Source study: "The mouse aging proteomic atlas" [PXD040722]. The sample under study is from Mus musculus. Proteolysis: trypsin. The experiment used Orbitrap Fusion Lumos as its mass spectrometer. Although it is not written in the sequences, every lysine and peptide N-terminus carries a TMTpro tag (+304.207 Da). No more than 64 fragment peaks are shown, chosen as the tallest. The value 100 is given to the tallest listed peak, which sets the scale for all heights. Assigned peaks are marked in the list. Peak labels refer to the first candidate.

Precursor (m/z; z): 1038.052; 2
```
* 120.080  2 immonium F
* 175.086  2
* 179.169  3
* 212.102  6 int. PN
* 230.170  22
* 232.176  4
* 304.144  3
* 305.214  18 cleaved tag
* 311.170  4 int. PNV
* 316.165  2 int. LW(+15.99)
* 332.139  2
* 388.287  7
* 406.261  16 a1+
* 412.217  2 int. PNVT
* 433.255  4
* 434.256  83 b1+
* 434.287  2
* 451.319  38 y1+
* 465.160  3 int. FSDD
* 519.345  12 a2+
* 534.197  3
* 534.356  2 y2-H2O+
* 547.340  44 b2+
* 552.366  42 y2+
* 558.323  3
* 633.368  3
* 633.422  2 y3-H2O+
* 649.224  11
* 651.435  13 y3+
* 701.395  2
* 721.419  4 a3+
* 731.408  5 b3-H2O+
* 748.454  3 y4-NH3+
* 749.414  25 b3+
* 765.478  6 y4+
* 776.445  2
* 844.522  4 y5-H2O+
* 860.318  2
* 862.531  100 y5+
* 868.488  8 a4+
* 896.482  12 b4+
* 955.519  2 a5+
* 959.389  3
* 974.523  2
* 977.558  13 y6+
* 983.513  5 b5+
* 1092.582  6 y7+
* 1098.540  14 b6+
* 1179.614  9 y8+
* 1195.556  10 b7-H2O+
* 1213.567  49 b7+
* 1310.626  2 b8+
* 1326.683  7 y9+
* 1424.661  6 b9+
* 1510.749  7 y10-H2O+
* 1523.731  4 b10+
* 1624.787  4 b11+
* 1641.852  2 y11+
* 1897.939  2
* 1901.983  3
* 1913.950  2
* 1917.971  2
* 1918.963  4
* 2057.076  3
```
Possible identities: {"ELW(+15.99)FSDDPNVTK": "very likely, 90%"}
Chemical formula: C82[13C]14H145N17[15N]4O29 | Bond coverage: 11 of 11 | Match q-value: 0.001 | Observed mass: 2074.089 Da